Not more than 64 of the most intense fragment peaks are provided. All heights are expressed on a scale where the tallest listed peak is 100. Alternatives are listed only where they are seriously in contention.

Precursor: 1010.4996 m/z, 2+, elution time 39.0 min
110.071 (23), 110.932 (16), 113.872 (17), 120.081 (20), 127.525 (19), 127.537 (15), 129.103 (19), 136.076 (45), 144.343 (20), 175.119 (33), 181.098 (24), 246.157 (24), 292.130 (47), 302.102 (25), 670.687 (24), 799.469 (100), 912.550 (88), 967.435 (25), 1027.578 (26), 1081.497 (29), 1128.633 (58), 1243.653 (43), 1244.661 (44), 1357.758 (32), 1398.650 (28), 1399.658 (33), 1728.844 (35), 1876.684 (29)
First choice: YQGDEAIDTDIPTLLEAR
Reliability: strong
Not ruled out: none in contention
Modifications: none; Theoretical neutral mass: 2018.9797 Da; Error: +2.5 ppm; Share of listed intensity explained: 60%; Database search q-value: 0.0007; Protein's organism: Drosophila melanogaster; Observed mass: 2018.985 Da
Peak annotations: 136.076 [Imm-Y], 175.119 [y(1)], 246.157 [y(2)], 292.130 [b(2)], 302.102 [internal GDE], 799.469 [y(7)], 912.550 [y(8)], 1027.578 [y(9)], 1128.633 [y(10)], 1243.653 [y(11)], 1244.661 [y(11)+i], 1728.844 [y(16)]

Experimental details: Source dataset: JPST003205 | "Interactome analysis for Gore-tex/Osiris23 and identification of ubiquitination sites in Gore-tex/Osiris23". Sample species: Drosophila melanogaster. S2 cells transfected with HA- or Flag-tagged Gox; RIPA lysis; immunoprecipitation with antibody magnetic beads; digestion; nanoLC C18 with LTQ-Orbitrap Velos Pro (CID, experiment 1) or Orbitrap Eclipse with Aurora column (HCD, experiments 2-3), data-dependent. Sample conditions: strain: Schneider 2 (S2) cells; material: cultured cells; medium: Sf-900II serum-free medium. Digestion: trypsin.